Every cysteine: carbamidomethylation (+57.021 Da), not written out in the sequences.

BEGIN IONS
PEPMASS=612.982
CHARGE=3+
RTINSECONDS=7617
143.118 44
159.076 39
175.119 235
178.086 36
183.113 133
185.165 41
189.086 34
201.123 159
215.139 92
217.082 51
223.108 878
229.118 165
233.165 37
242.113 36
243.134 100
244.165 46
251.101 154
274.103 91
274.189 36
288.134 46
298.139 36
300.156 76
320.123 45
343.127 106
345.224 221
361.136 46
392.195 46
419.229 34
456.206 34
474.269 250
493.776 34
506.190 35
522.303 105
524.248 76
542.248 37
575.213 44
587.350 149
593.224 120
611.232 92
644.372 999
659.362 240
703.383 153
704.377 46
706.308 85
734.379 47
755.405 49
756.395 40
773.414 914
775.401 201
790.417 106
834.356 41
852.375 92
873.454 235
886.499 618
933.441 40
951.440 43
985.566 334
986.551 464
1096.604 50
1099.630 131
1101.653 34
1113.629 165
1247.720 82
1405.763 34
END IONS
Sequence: SYSADSIQVLEGLEAVR (confident)
Chemical formula: C79H129N21O29 | Theoretical neutral mass: 1835.9265 Da | Share of listed intensity explained: 69% | Bond coverage: 12 of 16 | Order not shown by the fragments: S1-Y2, S3-S6
Fragment assignments:
175.119	y1
274.189	y2
345.224	y3
474.269	y4
587.350	y5
644.372	y6
773.414	y7
886.499	y8
985.566	y9
1113.629	y10
251.101	b2
611.232	b6
852.375	b8
951.440	b9
755.405	y7-H2O
756.395	y7-NH3
1096.604	y10-NH3
320.123	b3-H2O
506.190	b5-H2O
593.224	b6-H2O
706.308	b7-H2O
834.356	b8-H2O
933.441	b9-H2O
223.108	a2
159.076	int SA
183.113	int SI-H2O
201.123	int SI
215.139	int LE-CO
243.134	int LE
274.103	int SAD
300.156	int LEG
361.136	int SADS
Looks chimeric with: LDTTGTFILVDHSIFR (3+), giving b2 229.118, y4 522.303, y5 659.362, y7 873.454, y9 1099.630

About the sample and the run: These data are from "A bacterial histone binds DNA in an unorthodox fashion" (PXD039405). Conditions of this sample: organism: Bdellovibrio bacteriovorus; material: cells; extract: whole cell extract; method: Q Exactive, HCD, 120 min gradient. The digest was prepared with trypsin. The method of fragmentation was HCD.